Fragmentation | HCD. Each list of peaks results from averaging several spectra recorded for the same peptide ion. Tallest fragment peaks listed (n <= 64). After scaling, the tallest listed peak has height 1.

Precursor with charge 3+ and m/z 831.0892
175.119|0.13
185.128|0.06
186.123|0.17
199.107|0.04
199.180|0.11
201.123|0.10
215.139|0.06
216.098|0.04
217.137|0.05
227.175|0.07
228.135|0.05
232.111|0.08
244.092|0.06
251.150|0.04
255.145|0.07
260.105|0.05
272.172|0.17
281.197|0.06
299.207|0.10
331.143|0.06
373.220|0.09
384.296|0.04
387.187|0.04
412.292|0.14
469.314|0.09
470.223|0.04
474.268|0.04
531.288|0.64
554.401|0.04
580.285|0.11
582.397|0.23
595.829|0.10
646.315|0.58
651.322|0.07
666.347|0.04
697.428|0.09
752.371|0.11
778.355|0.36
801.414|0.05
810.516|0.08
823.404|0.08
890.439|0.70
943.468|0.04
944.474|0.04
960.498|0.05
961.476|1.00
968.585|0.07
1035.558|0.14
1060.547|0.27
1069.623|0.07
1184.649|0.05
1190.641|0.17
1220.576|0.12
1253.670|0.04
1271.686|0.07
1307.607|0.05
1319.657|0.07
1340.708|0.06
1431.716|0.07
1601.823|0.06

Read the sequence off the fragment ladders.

Given a precursor m/z of 831.0892 and a charge of 3+, the neutral mass equals 2490.246 Da.

y ladder (C-terminus first), start = water + proton (19.018):
y1 175.119: +156.101 = R
y2 272.172: +97.053 = P
y3 373.220: +101.048 = T
y4 474.268: +101.048 = T
y5 531.288: +57.020 = G
y6 646.315: +115.027 = D
y8 890.439: +244.124 = possibly F + P, or L/I + M (order not shown)
y9 961.476: +71.037 = A
y10 1060.547: +99.071 = V
y(n) 1220.576: +160.029 = possibly C + G (order not shown)
y(n) 1307.607: +87.031 = S
Beyond the last y ion, up to the whole peptide (MH+): 1183.65 = a gap of unknown composition

Take a proton (1.007) as the start and read the b series from the N-terminus:
b2 186.123: +185.116 = possibly G + K (order not shown)
b3 299.207: +113.084 = L/I
b4 412.292: +113.085 = L/I
b5 469.314: +57.022 = G
b6 582.397: +113.083 = L/I
b7 697.428: +115.031 = D
b(n) 968.585: +271.157 = a gap of unknown composition
b(n) 1069.623: +101.038 = T
b(n) 1184.649: +115.026 = a gap consistent with D
b(n) 1271.686: +87.037 = S
b(n) 1431.716: +160.030 = possibly C + G (order not shown)
b(n) 1601.823: +170.107 = possibly A + V, or G + L/I (order not shown)

These singly charged ions give only part of the sequence: (185.116 Da)LLGLD(271.157 Da)T(115.026 Da)S(160.030 Da)VA(244.124 Da)DGTTPR. L stands for leucine or isoleucine, which have the same mass.

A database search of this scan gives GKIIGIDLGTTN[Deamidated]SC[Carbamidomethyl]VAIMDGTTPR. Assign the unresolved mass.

Gap 185.116 -> GK (185.116)
Gap 271.157 -> LGT (271.153)
Gap 115.026 -> N[Deamidated] (115.027)
Gap 160.030 -> C[Carbamidomethyl] (160.031)
Gap 244.124 -> IM (244.125)
Calculated mass 2490.246 Da; observed 2490.246 Da.

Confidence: secure, 99%
Ion assignments: 175.119 = y1; 185.128 = int(AI); 186.123 = b2; 199.107 = int(TP); 199.180 = int(II-28); 227.175 = int(II); 232.111 = int(C[Carbamidomethyl]V-28); 255.145 = y2-17; 260.105 = int(C[Carbamidomethyl]V); 272.172 = y2; 281.197 = b3-18; 299.207 = b3; 331.143 = int(C[Carbamidomethyl]VA); 373.220 = y3; 384.296 = a4; 387.187 = int(DLGT); 412.292 = b4; 469.314 = b5; 474.268 = y4; 531.288 = y5; 554.401 = a6; 582.397 = b6; 646.315 = y6; 697.428 = b7; 801.414 = b16^2; 890.439 = y8; 943.468 = y9-18; 944.474 = y9-18 iso1; 961.476 = y9; 968.585 = b10; 1060.547 = y10; 1069.623 = b11; 1184.649 = b12; 1220.576 = y11; 1253.670 = b13-18; 1271.686 = b13; 1307.607 = y12; 1431.716 = b14; 1601.823 = b16